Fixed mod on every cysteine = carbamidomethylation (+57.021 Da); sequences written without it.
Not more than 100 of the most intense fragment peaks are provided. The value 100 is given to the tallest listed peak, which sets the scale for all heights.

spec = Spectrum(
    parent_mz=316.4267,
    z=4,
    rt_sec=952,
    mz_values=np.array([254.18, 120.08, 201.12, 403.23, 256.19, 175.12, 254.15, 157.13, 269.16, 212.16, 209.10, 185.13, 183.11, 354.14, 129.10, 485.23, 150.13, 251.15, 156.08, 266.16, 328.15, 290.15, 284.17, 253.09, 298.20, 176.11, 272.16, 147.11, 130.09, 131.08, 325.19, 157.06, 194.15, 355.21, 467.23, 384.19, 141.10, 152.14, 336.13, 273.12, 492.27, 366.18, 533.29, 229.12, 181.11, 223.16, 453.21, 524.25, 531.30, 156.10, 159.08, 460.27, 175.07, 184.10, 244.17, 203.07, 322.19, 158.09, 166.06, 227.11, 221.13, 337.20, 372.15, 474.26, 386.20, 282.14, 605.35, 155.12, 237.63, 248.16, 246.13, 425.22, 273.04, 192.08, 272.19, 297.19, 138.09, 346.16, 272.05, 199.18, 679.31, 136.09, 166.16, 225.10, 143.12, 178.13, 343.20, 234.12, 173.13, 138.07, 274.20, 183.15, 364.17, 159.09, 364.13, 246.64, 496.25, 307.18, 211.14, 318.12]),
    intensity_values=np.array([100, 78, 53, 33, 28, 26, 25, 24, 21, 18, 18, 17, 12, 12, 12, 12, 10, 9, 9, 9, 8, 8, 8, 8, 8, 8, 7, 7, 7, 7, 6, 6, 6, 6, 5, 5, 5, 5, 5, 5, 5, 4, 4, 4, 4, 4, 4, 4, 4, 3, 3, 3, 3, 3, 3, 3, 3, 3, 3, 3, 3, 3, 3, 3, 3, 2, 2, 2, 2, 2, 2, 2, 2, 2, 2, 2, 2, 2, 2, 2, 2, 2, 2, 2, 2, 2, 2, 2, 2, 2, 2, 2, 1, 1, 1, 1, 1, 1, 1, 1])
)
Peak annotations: y1 147.11; y2 284.17; y3 355.21; y4 492.27; y4^2+ 246.64; y5 605.35; b2 185.13; b3 272.16; b4 343.20; y1-H2O 129.10; y1-NH3 130.09; y2-H2O 266.16; y3-H2O 337.20; y4-H2O 474.26; b3-H2O 254.15; b4-H2O 325.19; a2 157.13; a3 244.17
Sequences that fit: {"ALSALSDLHAHK": 0.99}
Modified residues: none
Molecular formula: C55H91N17O17
Intensity explained: 18%
Source protein: Hemoglobin subunit alpha (HBA1, P69905)
Observed mass: 1261.678 Da
Peptide ends: one end was not made by the enzyme

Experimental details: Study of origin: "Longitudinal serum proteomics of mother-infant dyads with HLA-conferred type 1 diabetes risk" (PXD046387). Taxon: Homo sapiens. Conditions of this sample: material: serum; clinical group: HLA-conferred type 1 diabetes risk; time: time of delivery. Protease: trypsin. Instrument: Q Exactive HF; fragmentation: HCD.